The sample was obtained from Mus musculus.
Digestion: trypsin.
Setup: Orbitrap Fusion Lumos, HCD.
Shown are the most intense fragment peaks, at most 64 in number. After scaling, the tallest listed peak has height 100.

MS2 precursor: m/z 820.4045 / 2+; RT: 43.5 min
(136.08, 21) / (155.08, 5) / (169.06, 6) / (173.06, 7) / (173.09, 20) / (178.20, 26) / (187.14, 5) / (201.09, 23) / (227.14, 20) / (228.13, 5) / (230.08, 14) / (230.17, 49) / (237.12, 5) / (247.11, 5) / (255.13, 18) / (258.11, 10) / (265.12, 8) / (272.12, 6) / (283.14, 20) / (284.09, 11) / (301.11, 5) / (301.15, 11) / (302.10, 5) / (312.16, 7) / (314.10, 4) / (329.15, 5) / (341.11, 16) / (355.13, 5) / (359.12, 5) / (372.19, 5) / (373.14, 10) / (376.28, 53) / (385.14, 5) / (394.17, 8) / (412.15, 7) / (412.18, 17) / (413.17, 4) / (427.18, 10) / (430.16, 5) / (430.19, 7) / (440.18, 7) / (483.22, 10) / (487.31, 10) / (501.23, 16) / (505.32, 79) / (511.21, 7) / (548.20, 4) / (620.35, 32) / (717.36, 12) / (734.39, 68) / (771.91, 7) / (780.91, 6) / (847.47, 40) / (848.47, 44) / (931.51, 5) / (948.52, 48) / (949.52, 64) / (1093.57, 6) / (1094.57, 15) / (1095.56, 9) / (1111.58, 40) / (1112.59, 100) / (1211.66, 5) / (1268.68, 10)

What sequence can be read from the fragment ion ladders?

The precursor sits at m/z 820.4045 with charge 2+, so the neutral mass is 1638.794 Da.

y ladder (C-terminus first), start = water + proton (19.018):
y1 376.28: +357.26 = K(+229.16)
y2 505.32: +129.04 = E
y3 620.35: +115.03 = D
y4 734.39: +114.04 = N
y5 847.47: +113.08 = L/I
y6 948.52: +101.05 = T
y7 1111.58: +163.06 = Y
How far from the last y ion to MH+? 528.22 = a gap, left open

b ladder (N-terminus first), start = proton (1.007):
b2 201.09: +200.08 = perhaps A + E (order unknown)
b3 258.11: +57.02 = G
b4 373.14: +115.03 = D
b5 430.16: +57.02 = G

From b 430.16, y 1111.58 and the neutral mass: 99.07 = V

Together the steps give [200.08]GDGVYTLNDEK[+229.1629], with each open stretch written as its mass. I and L are not distinguished.

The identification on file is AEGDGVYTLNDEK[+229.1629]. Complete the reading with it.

AE accounts for the 200.08 gap (calc. 200.080).
Calculated mass 1638.794 Da; observed 1638.794 Da.

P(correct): 99%
Assignments: 505.32 = y2 | 734.39 = y4 | 376.28 = y1 | 230.17 = tag ion | 948.52 = y6 | 848.47 = y5 isotope | 847.47 = y5 | 1111.58 = y7 | 620.35 = y3 | 201.09 = b2 | 136.08 = imm. Y | 173.09 = a2 | 341.11 = int NDE-H2O | 230.08 = int ND | 717.36 = y4-NH3 | 284.09 = int EGD-H2O | 487.31 = y2-H2O | 373.14 = b4 | 258.11 = b3 | 265.12 = int YT | 511.21 = b6-H2O | 173.06 = int GD | 412.15 = b5-H2O | 272.12 = int DGV | 1093.57 = y7-H2O | 237.12 = int YT-CO | 302.10 = int EGD | 329.15 = int GDGV | 355.13 = b4-H2O | 430.16 = b5 | 228.13 = int LN | 359.12 = int NDE | 247.11 = int YT-H2O